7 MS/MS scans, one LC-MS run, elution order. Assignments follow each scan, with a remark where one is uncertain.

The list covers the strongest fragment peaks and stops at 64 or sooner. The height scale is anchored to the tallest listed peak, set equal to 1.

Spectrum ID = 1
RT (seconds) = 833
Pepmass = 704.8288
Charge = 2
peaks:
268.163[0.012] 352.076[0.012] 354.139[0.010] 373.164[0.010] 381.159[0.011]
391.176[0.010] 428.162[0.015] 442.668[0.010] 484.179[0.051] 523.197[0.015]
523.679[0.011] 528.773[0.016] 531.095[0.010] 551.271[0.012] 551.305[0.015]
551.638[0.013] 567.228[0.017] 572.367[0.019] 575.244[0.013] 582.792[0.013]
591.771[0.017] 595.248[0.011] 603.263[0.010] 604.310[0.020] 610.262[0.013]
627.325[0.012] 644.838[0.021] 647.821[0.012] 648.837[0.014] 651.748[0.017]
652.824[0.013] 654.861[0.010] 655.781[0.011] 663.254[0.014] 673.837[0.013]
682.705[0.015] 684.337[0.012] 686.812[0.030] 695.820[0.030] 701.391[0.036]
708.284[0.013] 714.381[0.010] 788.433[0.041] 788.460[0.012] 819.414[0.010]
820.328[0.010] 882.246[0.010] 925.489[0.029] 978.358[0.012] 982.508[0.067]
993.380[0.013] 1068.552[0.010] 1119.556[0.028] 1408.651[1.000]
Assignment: DSSHGHSEGVLQR (highly likely, 85%); another sequence or form (less likely, 15%)
Termini: one end was not made by the enzyme
Stretches of unproven order: D1-S3, E8-R13
Fragment ions: 484.179 is b5 | 551.271 is y10-H2O++ | 695.820 is prec-H2O++ | 701.391 is y6 | 788.433 is y7 | 925.489 is y8 | 982.508 is y9 | 1119.556 is y10 | 1408.651 is prec

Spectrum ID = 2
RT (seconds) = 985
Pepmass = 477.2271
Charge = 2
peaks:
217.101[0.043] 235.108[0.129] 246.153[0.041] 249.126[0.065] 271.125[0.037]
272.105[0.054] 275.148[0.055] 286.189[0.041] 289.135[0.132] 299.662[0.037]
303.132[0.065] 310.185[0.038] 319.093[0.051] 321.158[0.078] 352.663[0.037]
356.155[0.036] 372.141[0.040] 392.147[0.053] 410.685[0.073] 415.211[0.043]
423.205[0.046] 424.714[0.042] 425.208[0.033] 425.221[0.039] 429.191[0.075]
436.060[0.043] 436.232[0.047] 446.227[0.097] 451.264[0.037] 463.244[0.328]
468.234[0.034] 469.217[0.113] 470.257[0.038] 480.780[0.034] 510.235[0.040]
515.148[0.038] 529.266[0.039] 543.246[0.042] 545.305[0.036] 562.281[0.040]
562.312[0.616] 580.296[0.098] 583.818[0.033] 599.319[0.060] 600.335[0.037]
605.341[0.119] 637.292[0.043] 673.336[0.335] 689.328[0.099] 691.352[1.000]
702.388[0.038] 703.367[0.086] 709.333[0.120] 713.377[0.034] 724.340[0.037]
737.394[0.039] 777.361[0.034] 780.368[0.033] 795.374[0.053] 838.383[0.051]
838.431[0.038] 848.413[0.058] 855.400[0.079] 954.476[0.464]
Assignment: DFEVC[Carbamidomethyl]KR (highly likely, 90%)
Termini: one end was not made by the enzyme
Stretches of unproven order: C5-R7
Fragment ions: 235.108 is a2 | 286.189 is y2-NH3 | 392.147 is b3 | 463.244 is y3 | 562.312 is y4 | 673.336 is y5-H2O | 691.352 is y5 | 838.431 is y6

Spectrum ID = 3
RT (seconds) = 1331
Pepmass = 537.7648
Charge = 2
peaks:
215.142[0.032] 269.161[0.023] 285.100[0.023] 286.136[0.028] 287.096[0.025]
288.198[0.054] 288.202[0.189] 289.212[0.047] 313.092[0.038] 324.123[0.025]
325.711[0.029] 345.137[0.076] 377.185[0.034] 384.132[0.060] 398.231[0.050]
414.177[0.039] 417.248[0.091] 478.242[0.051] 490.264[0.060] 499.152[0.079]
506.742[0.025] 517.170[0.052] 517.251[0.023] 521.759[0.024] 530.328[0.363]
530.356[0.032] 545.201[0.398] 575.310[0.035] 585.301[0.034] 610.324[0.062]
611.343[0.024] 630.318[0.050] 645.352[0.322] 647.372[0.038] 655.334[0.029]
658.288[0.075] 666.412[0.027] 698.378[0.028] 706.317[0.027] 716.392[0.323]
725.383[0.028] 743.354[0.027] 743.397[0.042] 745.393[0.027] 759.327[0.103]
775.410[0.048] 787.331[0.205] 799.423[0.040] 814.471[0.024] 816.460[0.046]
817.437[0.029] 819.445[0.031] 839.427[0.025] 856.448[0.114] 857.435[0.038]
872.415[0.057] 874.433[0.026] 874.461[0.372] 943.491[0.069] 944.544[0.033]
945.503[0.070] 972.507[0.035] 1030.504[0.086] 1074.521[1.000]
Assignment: not identified

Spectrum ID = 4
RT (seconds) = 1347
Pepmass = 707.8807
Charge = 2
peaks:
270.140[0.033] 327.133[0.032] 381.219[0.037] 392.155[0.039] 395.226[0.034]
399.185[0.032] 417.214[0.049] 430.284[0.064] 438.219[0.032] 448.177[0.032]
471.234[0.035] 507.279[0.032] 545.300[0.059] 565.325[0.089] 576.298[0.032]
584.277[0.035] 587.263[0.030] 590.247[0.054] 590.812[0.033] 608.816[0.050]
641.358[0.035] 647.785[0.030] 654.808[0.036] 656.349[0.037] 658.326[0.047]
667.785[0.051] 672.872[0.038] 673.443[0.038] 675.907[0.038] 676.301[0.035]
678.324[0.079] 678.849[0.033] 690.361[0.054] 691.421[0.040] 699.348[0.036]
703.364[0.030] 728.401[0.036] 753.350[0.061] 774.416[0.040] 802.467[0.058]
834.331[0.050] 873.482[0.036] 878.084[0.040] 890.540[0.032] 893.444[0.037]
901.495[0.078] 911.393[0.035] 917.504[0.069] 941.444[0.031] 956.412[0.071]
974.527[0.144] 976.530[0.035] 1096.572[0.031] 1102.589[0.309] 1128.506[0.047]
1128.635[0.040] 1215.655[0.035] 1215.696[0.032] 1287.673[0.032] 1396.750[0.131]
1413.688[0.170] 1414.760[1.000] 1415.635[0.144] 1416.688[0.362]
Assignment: AQIQGDEIRVTGK (more likely than not, 80%); another sequence or form (less likely, 20%)
Fragment ions: 673.443 is y6 | 802.467 is y7 | 917.504 is y8 | 974.527 is y9 | 1102.589 is y10 | 1215.655 is y11 | 1414.760 is prec

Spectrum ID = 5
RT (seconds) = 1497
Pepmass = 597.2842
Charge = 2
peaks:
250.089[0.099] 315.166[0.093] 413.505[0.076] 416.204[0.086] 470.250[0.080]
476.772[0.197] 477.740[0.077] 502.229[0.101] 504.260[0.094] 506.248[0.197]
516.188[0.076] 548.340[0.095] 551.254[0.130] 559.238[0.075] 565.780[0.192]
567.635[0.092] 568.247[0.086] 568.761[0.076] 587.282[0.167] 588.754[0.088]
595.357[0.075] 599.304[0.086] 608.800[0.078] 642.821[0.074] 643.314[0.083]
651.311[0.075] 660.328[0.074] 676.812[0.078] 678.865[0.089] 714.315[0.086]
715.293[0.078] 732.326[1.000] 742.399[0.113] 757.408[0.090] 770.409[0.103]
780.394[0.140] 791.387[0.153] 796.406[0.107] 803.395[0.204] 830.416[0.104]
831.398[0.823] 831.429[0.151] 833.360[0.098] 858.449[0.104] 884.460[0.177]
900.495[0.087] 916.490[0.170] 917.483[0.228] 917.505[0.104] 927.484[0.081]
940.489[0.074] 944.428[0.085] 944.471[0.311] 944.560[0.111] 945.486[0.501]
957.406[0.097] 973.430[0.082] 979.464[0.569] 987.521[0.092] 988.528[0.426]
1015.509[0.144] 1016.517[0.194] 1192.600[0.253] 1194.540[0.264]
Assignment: M[Oxidation]VVSGAGAAAIAC[Carbamidomethyl] (less likely, 25%); another sequence or form (more likely than not, 75%)
Fragment ions: 250.089 is y2 | 831.398 is b10 | 916.490 is a11 | 944.471 is b11 | 1015.509 is b12

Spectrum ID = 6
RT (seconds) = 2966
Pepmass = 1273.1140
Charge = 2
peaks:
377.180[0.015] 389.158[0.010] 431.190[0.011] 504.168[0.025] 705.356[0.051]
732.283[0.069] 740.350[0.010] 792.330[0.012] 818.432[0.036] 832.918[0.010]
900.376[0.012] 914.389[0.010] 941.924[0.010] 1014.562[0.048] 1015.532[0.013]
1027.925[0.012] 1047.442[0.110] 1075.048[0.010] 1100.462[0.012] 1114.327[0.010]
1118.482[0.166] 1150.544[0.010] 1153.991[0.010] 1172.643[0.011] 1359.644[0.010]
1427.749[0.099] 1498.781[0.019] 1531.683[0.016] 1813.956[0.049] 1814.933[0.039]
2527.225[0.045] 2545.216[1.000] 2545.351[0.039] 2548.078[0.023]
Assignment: DIDC[Carbamidomethyl]LDPAFAPGTGTPVIGGLTSDR (highly likely, 90%)
Termini: one end was not made by the enzyme
Stretches of unproven order: D1-C4, L5-D6, P7-A8, P11-T13, G14-T15, P16-V17, G19-T22, S23-R25
Fragment ions: 377.180 is y3 | 431.190 is internal-DPAF | 504.168 is b4 | 705.356 is y7 | 732.283 is b6 | 818.432 is y8 | 900.376 is b8 | 1014.562 is y10 | 1047.442 is b9 | 1100.462 is b10-H2O | 1118.482 is b10 | 1150.544 is y23-NH3++ | 1172.643 is y12 | 1427.749 is y15 | 1498.781 is y16 | 1531.683 is b15 | 1813.956 is y19 | 2545.216 is prec

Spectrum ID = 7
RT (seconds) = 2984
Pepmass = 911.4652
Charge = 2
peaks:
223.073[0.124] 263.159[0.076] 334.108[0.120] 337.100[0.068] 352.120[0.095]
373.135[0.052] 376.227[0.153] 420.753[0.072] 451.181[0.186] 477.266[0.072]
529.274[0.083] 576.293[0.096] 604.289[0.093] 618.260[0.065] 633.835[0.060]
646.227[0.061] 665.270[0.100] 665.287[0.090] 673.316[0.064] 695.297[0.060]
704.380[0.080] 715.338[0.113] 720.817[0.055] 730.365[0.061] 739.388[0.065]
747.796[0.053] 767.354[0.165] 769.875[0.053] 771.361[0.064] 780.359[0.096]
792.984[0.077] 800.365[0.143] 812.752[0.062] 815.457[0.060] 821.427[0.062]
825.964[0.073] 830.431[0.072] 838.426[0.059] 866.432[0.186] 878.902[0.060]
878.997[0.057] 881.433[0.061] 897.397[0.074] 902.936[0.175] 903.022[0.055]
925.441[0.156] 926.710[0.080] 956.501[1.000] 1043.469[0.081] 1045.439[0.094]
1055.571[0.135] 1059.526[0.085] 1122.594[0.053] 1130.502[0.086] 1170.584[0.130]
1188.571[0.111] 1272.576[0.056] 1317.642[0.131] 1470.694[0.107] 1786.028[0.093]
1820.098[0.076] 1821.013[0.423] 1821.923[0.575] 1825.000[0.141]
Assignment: YVLEFDVPDELIVDR (more likely than not, 65%); another sequence or form (less likely, 35%)
Fragment ions: 376.227 is b3 | 715.338 is y12-NH3++ | 767.354 is b6 | 821.427 is y14-NH3++ | 866.432 is b7 | 956.501 is y8 | 1055.571 is y9 | 1170.584 is y10 | 1821.923 is prec

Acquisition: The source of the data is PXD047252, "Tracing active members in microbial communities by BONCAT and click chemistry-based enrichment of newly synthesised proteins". Species in the dataset: Saccharomyces cerevisiae and Escherichia coli str. K-12 substr. W3110. Protein digestion was performed with trypsin. Note that the instrument was Bruker Daltonics timsTOF series.